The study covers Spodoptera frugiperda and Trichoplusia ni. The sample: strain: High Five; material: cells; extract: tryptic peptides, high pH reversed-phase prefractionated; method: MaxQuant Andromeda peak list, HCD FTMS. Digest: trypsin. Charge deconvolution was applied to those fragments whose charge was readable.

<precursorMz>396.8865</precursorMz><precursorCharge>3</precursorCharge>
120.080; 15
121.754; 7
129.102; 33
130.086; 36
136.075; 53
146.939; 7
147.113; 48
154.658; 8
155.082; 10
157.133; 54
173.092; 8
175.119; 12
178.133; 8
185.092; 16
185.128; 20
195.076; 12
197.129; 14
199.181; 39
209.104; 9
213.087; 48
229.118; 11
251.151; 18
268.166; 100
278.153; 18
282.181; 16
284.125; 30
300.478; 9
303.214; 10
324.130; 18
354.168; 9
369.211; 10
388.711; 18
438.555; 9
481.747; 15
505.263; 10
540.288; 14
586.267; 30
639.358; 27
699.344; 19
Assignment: LLDAHVYVMK, 0.99
Modified residues: none; Elemental formula: C55H89N13O14S; Precursor mass error: +0.3 ppm; Cleavages seen: 6 of 9; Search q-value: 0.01; Precursor neutral mass: 1187.638 Da; Residues the ladder does not order: D3-A4, Y7-V8
Ion assignments: 147.11 [y1+ +K], 278.15 [y2+ +M], 540.29 [y4+ +YV], 639.36 [y5+ +V], 388.71 [y6++ +H], 481.75 [y8++ +DA], 129.10 [y1-H2O+], 130.09 [y1-NH3+], 199.18 [a2+], 324.13 [internal DAH], 136.08 [imm(Y)]